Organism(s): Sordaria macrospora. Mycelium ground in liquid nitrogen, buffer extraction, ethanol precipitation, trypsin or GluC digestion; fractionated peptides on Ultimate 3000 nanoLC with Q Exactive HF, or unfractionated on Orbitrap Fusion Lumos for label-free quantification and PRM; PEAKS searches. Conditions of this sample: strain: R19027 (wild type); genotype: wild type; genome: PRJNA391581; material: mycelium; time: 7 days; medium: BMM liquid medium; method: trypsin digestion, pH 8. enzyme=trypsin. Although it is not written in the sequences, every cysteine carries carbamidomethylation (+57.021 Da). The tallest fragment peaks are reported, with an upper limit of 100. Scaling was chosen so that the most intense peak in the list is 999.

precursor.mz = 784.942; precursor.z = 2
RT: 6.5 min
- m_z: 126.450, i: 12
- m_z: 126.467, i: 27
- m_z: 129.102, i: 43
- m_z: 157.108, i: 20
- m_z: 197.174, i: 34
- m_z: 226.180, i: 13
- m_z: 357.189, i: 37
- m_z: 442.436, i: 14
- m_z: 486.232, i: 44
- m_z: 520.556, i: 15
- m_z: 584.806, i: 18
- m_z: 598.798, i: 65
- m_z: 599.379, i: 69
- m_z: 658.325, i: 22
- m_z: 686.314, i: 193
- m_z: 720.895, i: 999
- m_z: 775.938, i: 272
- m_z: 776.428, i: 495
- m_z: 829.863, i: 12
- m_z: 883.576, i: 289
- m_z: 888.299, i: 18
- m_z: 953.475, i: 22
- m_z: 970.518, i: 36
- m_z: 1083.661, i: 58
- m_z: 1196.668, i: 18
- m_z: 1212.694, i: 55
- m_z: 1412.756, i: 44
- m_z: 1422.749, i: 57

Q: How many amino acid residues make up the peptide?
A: It has 13 residues.

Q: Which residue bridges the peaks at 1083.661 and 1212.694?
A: The gap is 129.033, which matches glutamate (E), residue mass 129.043.

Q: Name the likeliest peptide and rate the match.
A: RAEEAEKRPEILK (prob. 99%)

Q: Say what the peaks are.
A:
599.38: y5
883.58: y7
1083.66: y9
1212.69: y10
1412.76: y12
357.19: b3
486.23: b4
686.31: b6
970.52: b8
598.80: b10++
1422.75: b12
129.10: y1-H2O
953.48: b8-NH3
775.94: parent-H2O++
776.43: parent-NH3++

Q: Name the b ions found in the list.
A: b3, b4, b6, b8, b10 and b12.

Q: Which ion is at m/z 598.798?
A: That's b10++ at m/z 598.798, in other words the first 10 residues (RAEEAEKRPE), charge 2+.